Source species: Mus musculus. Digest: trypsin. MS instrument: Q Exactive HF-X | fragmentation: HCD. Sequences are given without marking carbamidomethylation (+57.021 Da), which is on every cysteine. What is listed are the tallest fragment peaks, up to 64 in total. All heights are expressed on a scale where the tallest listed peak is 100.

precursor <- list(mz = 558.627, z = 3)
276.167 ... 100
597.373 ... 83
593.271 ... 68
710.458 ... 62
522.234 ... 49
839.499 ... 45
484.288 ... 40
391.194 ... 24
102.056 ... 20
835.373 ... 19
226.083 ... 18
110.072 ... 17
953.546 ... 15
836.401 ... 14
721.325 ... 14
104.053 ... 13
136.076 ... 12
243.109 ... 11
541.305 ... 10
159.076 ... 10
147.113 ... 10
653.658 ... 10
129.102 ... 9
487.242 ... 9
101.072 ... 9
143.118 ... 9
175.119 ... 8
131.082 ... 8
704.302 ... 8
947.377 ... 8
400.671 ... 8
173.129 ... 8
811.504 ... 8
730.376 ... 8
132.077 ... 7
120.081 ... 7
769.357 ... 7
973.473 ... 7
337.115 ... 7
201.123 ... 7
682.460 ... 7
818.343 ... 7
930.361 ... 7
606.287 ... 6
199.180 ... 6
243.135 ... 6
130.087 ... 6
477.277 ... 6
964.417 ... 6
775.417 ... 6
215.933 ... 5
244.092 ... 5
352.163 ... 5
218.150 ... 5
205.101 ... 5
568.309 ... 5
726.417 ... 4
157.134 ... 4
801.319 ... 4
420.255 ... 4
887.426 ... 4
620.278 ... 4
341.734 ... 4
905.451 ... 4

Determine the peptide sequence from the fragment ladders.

Taking the precursor at m/z 558.627 with its charge of 3+, we get a neutral mass of 1672.859 Da.

In the y series, reading runs from the C-terminus and begins at water plus a proton (19.018):
y1 175.119: +156.101 = R
y2 276.167: +101.048 = T
y3 391.194: +115.027 = D
y4 522.234: +131.040 = M
y5 593.271: +71.037 = A
y6 721.325: +128.054 = Q
y7 835.373: +114.048 = N
y8 964.417: +129.044 = E
Between the last y ion and the whole peptide (MH+): 709.45 = a gap, left open

For the b series, read from the N-terminus and start from a proton (1.007):
b 484.288: +483.281 = a gap, left open
b 597.373: +113.085 = L/I
b 710.458: +113.085 = L/I
b 839.499: +129.041 = E
b 953.546: +114.047 = N

Partial sequence: {483.281}LLENQAMDTR. Each L may be isoleucine.

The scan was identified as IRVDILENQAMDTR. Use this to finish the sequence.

The gap of 483.281 is IRVD, calculated 483.281.
Total: 1672.857 Da calculated, 1672.859 Da from the precursor.

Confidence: 0.99
Peak labels: y1 +R at 175.119; y2 +T at 276.167; y3 +D at 391.194; y4 +M at 522.234; y5 +A at 593.271; y6 +Q at 721.325; y7 +N at 835.373; y8 +E at 964.417; b4 at 484.288; b5 +I at 597.373; b6 +L at 710.458; b7 +E at 839.499; b7++ at 420.255; b8 +N at 953.546; b8++ at 477.277; b9++ +Q at 541.305; y6-NH3 at 704.302; y6-H2O++ at 352.163; y7-NH3 at 818.343; b10-NH3++ at 568.309; a6 at 682.460; a7 at 811.504; internal EN-H2O at 226.083; internal NQ at 243.109; internal LE at 243.135; internal EN at 244.092; imm Q at 101.072; imm E at 102.056; imm M at 104.053